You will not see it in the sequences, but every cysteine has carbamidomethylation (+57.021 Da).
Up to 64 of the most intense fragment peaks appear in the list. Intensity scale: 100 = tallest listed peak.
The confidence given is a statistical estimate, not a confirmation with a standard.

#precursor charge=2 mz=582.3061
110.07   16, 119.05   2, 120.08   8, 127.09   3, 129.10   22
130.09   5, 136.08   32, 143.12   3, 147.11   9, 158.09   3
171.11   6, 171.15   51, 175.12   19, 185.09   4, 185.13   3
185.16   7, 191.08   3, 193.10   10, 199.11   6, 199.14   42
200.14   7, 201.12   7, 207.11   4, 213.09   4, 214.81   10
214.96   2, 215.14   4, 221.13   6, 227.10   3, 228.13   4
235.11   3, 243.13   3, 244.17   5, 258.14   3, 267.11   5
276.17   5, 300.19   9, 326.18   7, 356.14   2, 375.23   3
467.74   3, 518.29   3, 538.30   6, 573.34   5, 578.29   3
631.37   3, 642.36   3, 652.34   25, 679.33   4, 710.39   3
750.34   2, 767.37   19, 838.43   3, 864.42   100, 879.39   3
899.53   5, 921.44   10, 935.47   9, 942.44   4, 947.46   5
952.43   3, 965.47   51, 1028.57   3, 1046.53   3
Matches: {"VVTPDNYVTR": 0.99}
Modifications: none; Formula: C51H82N14O17; Precursor error: -0.5 ppm; Cleavages seen: 8 of 9; Protein: peptidylprolyl isomerase (BRADI_1g27191v3, A0A0Q3KYC8); Precursor neutral mass: 1162.598 Da; Residues whose order the peaks leave open: none
Peak identities:
imm Y	136.08
y1-NH3	158.09
internal TP-CO	171.11
a2	171.15
y1	175.12
internal PD-CO	185.09
internal TP	199.11
b2	199.14
internal VT	201.12
internal PD	213.09
y2	276.17
b3	300.19
y3	375.23
y4	538.30
y5	652.34
y6-NH3	750.34
y6	767.37
y7	864.42
y8-H2O	947.46
y8	965.47
y9-H2O	1046.53

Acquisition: Sample from Brachypodium distachyon. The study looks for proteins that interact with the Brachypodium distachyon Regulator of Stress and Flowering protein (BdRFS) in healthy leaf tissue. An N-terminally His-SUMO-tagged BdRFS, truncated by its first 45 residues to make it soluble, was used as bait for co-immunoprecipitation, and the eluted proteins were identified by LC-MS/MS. Recorded for this sample: material: leaf; health: healthy; extract: co-immunoprecipitation eluate, in-gel trypsin digest. Digest: trypsin. Instrument for these spectra: Q Exactive HF. Processing: isotope clusters collapsed and converted to charge 1; other peaks left as measured.